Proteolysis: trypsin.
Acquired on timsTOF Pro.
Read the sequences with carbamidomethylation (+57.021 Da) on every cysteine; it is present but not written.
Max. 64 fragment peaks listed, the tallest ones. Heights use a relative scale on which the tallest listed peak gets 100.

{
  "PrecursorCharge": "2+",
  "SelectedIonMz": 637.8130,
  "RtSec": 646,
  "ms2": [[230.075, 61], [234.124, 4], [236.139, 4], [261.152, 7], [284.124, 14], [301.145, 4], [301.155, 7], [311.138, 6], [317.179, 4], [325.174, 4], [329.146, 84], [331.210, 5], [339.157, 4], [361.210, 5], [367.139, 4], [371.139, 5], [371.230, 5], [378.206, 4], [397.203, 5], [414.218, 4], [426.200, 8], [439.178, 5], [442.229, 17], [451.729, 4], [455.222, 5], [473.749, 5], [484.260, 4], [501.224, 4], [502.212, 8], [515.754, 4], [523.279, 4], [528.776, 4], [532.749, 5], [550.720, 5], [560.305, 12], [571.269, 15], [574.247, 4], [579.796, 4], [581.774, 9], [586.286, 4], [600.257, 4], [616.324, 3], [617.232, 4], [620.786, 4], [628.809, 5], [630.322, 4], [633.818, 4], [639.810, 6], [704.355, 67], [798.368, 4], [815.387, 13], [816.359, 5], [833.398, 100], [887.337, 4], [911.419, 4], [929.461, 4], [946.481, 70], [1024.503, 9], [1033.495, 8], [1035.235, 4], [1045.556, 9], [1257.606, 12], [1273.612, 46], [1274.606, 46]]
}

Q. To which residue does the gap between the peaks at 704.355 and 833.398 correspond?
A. Here the gap is 129.043, a match for glutamate (E) with its residue mass of 129.043.

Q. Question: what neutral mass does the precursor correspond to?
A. 1273.611 Da, found by subtracting 1.00728 from the m/z and multiplying the difference by 2.

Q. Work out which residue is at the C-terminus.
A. Lysine (K)

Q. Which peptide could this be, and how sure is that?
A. {"NDVIEGSEGLNK": "high, 99%"}

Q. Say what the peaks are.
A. b2 = 230.075, y2 = 261.152, a3 = 301.155, b3-H2O = 311.138, b3 = 329.146, b4 = 442.229, y9 2+ = 473.749, y10 2+ = 523.279, y5 = 560.305, b5 = 571.269, prec-H2O 2+ = 628.809, y6-NH3 = 630.322, y7 = 704.355, y8-H2O = 815.387, y8-NH3 = 816.359, y8 = 833.398, y9-NH3 = 929.461, y9 = 946.481, y10 = 1045.556

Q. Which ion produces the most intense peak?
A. That's y8 at m/z 833.398, in other words the last 8 residues (EGSEGLNK), charge 1+.

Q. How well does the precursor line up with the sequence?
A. Computed m/z 637.8148, giving -2.8 ppm error.